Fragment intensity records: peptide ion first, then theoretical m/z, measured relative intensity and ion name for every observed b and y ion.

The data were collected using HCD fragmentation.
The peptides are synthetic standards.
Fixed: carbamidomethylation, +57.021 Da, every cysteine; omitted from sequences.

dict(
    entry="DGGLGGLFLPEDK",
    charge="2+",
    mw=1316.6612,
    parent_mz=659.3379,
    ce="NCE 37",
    peakList=[
    (147.113,4.0,"y1"),
    (173.056,15.7,"b2"),
    (230.077,42.3,"b3"),
    (262.140,28.1,"y2"),
    (343.161,3.0,"b4"),
    (391.182,5.5,"y3"),
    (400.183,0.9,"b5"),
    (457.204,2.7,"b6"),
    (488.235,100.0,"y4"),
    (570.288,2.0,"b7"),
    (601.319,12.5,"y5"),
    (717.357,1.1,"b8"),
    (748.388,8.8,"y6"),
    (861.472,2.2,"y7"),
    (918.493,4.0,"y8"),
    (975.515,15.9,"y9"),
    (1088.599,0.9,"y10")
]
)

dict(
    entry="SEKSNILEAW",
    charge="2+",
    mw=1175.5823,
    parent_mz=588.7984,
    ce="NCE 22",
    peakList=[
    (205.097,89.2,"y1"),
    (217.082,8.0,"b2"),
    (276.134,73.0,"y2"),
    (345.177,2.1,"b3"),
    (386.714,5.9,"b7^2+"),
    (405.177,15.3,"y3"),
    (432.209,1.2,"b4"),
    (451.235,33.9,"b8^2+"),
    (486.753,23.0,"b9^2+"),
    (518.261,15.3,"y4"),
    (546.252,3.6,"b5"),
    (631.345,3.1,"y5"),
    (659.336,31.1,"b6"),
    (772.420,32.5,"b7"),
    (832.420,1.5,"y7"),
    (901.463,70.4,"b8"),
    (960.515,9.5,"y8"),
    (972.500,100.0,"b9")
]
)

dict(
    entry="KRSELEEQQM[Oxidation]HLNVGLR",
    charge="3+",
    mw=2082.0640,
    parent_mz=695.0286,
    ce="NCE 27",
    peakList=[
    (175.119,62.9,"y1"),
    (285.203,12.6,"b2"),
    (288.203,10.6,"y2"),
    (345.224,35.4,"y3"),
    (404.743,63.5,"y7^2+"),
    (436.727,8.1,"b7^2+"),
    (444.293,18.7,"y4"),
    (478.261,21.6,"y8^2+"),
    (500.757,24.9,"b8^2+"),
    (501.278,18.8,"b4"),
    (542.290,16.0,"y9^2+"),
    (558.336,93.8,"y5"),
    (564.786,48.1,"b9^2+"),
    (606.319,33.1,"y10^2+"),
    (614.362,12.7,"b5"),
    (638.304,17.4,"b10^2+"),
    (670.841,20.9,"y11^2+"),
    (671.420,88.7,"y6"),
    (706.833,48.6,"b11^2+"),
    (735.362,6.2,"y12^2+"),
    (743.405,31.8,"b6"),
    (763.375,32.8,"b12^2+"),
    (791.904,10.0,"y13^2+"),
    (808.479,100.0,"y7"),
    (820.396,21.7,"b13^2+"),
    (869.931,12.5,"b14^2+"),
    (872.447,50.8,"b7"),
    (898.441,13.2,"b15^2+"),
    (899.941,9.3,"y15^2+"),
    (954.983,15.6,"b16^2+"),
    (1000.506,27.0,"b8"),
    (1083.573,12.9,"y9"),
    (1128.564,17.2,"b9")
]
)